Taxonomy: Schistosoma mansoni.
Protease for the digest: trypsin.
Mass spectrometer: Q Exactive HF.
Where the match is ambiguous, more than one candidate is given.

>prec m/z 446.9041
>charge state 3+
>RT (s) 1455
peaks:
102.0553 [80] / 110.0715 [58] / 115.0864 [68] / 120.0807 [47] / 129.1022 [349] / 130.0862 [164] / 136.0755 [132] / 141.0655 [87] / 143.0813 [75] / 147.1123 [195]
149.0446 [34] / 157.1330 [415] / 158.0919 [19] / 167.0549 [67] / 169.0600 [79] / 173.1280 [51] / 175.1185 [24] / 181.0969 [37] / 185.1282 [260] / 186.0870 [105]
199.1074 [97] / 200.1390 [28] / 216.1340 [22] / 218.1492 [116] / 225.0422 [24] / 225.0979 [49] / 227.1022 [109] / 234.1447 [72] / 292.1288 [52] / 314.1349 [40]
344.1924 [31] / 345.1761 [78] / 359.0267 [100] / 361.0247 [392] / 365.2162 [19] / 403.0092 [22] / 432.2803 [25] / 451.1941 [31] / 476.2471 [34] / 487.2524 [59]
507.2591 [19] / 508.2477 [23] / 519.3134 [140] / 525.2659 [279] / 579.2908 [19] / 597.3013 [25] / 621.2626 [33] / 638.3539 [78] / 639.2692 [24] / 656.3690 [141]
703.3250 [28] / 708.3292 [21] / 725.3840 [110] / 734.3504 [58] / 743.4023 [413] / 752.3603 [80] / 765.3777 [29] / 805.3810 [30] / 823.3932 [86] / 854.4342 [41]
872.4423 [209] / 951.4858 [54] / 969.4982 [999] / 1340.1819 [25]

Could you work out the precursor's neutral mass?
1337.690 Da, obtained as 3 × (m/z − 1.00728).

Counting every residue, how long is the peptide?
It contains 13 residues.

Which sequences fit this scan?
- LAANPESHSTLAK (confidence 99%)

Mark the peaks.
* 102.06 = Imm-E
* 110.07 = Imm-H
* 115.09 = internal AA-CO
* 129.10 = y1-H2O
* 130.09 = y1-NH3
* 143.08 = internal AA
* 147.11 = y1
* 157.13 = a2
* 158.09 = internal AN-CO
* 185.13 = b2
* 186.09 = internal AN
* 199.11 = internal PE-CO
* 200.14 = y2-H2O
* 218.15 = y2
* 225.10 = internal SH
* 227.10 = internal PE
* 314.13 = internal PES
* 432.28 = y4
* 451.19 = internal PESH
* 476.25 = y9-H2O 2+
* 519.31 = y5
* 638.35 = y6-H2O
* 639.27 = internal PESHST
* 656.37 = y6
* 743.40 = y7
* 854.43 = y8-H2O
* 872.44 = y8
* 951.49 = y9-H2O
* 969.50 = y9

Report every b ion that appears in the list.
b2.

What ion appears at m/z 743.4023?
The ion y7 gives the peak at m/z 743.4023; it corresponds to the last 7 residues (SHSTLAK), charge 1+.